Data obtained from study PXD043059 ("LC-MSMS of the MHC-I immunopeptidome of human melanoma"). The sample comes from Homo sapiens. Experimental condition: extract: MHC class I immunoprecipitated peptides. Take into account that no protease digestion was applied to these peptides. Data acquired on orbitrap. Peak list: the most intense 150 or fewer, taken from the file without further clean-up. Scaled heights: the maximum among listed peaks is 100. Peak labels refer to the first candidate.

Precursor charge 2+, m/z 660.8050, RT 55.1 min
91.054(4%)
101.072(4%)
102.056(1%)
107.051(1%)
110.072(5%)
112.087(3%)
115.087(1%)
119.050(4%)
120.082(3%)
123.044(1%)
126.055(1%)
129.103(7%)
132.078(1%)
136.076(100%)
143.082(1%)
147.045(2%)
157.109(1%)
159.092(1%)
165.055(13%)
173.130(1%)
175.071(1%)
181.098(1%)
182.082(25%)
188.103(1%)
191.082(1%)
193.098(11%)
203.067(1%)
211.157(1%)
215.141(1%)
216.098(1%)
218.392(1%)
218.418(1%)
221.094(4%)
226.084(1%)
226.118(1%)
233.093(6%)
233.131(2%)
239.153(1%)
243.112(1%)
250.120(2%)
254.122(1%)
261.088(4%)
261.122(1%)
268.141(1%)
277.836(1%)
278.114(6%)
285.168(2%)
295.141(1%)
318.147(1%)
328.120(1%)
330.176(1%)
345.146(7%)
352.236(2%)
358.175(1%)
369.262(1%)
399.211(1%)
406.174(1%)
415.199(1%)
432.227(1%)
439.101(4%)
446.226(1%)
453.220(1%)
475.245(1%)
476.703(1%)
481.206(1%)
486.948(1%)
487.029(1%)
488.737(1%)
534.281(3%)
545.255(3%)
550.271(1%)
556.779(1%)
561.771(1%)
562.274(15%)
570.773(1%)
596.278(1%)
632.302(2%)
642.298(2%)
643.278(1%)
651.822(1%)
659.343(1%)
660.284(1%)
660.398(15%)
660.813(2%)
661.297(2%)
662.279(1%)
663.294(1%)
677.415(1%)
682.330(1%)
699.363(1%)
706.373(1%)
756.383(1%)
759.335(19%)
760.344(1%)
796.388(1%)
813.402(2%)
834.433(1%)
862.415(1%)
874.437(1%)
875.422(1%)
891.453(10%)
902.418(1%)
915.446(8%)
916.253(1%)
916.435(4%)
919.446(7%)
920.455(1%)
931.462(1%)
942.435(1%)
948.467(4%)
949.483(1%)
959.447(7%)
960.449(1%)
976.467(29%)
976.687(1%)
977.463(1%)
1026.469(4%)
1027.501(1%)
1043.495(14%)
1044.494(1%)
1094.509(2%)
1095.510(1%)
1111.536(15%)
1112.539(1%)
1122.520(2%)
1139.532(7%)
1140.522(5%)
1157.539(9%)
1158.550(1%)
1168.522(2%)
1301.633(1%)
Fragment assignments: {"101.072": "imm Q", "112.087": "imm R-17", "136.076": "imm Y", "182.082": "y1", "193.098": "internal-YG-28", "221.094": "internal-YG", "233.131": "internal-PY-28", "243.112": "internal-NQ", "250.120": "a2", "261.088": "b2-17", "261.122": "internal-PY", "278.114": "b2", "285.168": "internal-QR", "318.147": "internal-PYG", "345.146": "y2", "358.175": "internal-PPY", "399.211": "internal-NQR", "406.174": "b3", "415.199": "internal-PPYG", "481.206": "internal-PYGY", "488.737": "b8^2+", "534.281": "a4", "545.255": "b4-17", "562.274": "b4", "642.298": "b5-17", "756.383": "b6", "759.335": "y6", "760.344": "y6 13C", "891.453": "a7", "902.418": "b7-17", "915.446": "y7", "919.446": "b7", "920.455": "b7 13C", "948.467": "a8", "959.447": "b8-17", "960.449": "b8-17 13C", "976.467": "b8", "977.463": "b8 13C", "1026.469": "y8-17", "1043.495": "y8", "1044.494": "y8 13C", "1111.536": "a9", "1112.539": "a9 13C", "1139.532": "b9", "1157.539": "y9", "1158.550": "y9 13C"}
Likeliest peptide: YNQRPPYGYY
Posterior probability: 99%
Alternative assignments: none close
Modified residues: none; Formula: C63H81N15O17; Error: +1.5 ppm; Matched intensity: 72%; Cleavages seen: 8 of 9; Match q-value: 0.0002; Order not fixed by the main ion series: none